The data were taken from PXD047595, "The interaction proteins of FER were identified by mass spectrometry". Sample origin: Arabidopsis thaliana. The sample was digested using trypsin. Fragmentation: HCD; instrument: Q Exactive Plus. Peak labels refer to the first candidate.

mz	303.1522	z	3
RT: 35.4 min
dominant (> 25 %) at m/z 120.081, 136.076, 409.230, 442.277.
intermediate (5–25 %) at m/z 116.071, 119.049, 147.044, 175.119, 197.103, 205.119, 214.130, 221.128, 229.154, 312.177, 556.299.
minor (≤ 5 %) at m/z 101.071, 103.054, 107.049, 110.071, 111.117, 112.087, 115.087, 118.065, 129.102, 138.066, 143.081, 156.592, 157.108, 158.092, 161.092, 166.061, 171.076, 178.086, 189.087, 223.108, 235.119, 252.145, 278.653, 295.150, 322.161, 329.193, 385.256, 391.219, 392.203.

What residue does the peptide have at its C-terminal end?
R, arginine.

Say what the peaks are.
- 175.119: y1
- 312.177: y2
- 156.592: y2(2+)
- 409.230: y3
- 205.119: y3(2+)
- 556.299: y4
- 278.653: y4(2+)
- 157.108: y1-H2O
- 158.092: y1-NH3
- 295.150: y2-NH3
- 391.219: y3-H2O
- 392.203: y3-NH3
- 223.108: a2
- 161.092: int(ST-CO)
- 171.076: int(ST-H2O)
- 189.087: int(ST)
- 235.119: int(PH)
- 110.071: immonium H
- 112.087: immonium R-NH3
- 120.081: immonium F
- 136.076: immonium Y

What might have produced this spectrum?
YSTFPHR (0.98)